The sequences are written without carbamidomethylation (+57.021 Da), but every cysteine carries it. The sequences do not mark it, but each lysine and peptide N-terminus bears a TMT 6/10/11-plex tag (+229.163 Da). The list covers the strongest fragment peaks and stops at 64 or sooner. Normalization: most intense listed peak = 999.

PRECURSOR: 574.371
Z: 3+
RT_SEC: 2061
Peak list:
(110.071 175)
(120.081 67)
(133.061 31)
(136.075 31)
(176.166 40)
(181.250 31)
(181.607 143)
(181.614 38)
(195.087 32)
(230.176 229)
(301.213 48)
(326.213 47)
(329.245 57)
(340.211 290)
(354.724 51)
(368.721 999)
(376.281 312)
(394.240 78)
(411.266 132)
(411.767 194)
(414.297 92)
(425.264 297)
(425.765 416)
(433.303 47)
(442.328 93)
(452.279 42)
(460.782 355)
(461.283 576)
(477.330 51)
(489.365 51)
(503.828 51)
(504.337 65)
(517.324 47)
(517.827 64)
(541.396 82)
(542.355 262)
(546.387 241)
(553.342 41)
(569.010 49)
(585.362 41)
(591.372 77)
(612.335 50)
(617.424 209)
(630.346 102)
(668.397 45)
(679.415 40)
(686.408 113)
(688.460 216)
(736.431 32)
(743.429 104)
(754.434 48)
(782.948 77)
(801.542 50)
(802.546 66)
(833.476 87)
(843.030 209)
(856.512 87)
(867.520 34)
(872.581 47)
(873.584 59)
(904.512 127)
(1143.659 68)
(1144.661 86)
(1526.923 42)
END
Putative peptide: AIQHGLAIAAGIK
Certainty: 99%
PTMs: only the fixed ones; Chemical formula: C73[13C]8H139N19[15N]2O19; Monoisotopic mass: 1720.0765 Da; Intensity explained: 47%; Cleavages seen: 12 of 12; Protein: Cytosol aminopeptidase (pepA, P68768); Protein positions: 173-185; Observed mass: 1720.091 Da; Residues whose order the peaks leave open: none
Matched peaks:
368.721 → b5 2+
460.782 → b7 2+
376.281 → y1
425.264 → b6 2+
340.211 → b4 2+
542.355 → b3
546.387 → y3
688.460 → y5
617.424 → y4
110.071 → imm. H
414.297 → b2
489.365 → y2
801.542 → y6
301.213 → b1
872.581 → y7
517.324 → b8 2+
679.415 → b4
736.431 → b5
195.087 → int. HG

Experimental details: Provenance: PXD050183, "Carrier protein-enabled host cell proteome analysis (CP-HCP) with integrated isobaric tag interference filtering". Sampled organism(s): Escherichia coli. Recorded for this sample: strain: DH5-alpha; material: cell lysate digest; medium: LB broth. Enzyme: trypsin. Mass spectrometer Orbitrap Fusion, fragmentation HCD.